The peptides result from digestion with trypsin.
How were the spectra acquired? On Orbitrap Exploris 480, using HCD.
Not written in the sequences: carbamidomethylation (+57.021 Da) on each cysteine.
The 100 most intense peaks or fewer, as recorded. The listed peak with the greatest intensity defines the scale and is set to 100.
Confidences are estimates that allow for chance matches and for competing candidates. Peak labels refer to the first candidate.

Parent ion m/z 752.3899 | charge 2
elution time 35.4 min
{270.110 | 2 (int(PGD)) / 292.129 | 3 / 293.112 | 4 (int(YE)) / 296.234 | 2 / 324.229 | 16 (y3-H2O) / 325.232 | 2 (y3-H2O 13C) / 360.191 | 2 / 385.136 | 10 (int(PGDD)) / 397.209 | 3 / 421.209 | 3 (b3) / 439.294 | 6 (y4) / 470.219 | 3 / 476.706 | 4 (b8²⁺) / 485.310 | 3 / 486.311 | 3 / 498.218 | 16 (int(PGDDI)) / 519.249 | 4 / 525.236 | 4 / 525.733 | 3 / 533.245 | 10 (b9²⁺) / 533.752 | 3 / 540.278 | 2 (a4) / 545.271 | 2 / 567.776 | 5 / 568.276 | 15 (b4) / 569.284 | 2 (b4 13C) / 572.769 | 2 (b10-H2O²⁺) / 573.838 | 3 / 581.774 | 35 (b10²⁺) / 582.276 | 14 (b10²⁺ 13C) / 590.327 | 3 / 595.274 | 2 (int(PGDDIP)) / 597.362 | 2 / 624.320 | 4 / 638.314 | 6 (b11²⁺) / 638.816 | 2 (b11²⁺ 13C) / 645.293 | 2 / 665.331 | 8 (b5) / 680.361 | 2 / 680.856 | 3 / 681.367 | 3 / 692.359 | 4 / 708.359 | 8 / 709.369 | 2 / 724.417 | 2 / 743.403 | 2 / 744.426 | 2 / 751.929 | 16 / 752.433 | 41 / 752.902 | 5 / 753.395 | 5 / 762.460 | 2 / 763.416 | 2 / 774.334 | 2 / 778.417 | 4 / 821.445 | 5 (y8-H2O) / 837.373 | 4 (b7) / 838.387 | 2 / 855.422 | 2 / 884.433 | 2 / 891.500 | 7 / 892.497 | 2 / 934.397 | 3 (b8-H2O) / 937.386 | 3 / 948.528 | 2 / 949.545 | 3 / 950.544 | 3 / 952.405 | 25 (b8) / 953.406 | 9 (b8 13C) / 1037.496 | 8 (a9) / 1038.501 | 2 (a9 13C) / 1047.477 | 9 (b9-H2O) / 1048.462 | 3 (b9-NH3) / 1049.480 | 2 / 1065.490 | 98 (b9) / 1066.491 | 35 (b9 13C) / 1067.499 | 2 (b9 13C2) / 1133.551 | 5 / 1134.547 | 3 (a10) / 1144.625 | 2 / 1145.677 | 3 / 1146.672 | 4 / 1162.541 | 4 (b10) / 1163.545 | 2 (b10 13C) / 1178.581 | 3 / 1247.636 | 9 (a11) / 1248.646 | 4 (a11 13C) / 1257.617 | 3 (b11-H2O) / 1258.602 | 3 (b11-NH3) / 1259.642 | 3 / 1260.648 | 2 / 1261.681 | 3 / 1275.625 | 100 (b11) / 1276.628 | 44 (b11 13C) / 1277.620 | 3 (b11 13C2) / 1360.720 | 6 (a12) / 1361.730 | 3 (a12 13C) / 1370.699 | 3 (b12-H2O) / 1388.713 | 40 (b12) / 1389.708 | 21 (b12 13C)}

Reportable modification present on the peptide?
None.

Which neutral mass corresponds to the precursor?
That works out to 1502.765 Da: (m/z − 1.00728) × 2.

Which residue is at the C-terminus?
Proline, P.

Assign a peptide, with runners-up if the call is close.
  KYEFPGDDIPIIP - 99%

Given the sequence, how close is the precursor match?
Error in ppm: -0.3 (calculated m/z 752.3901).

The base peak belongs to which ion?
It is b11 at m/z 1275.625: the first 11 residues (KYEFPGDDIPI), charge 1+.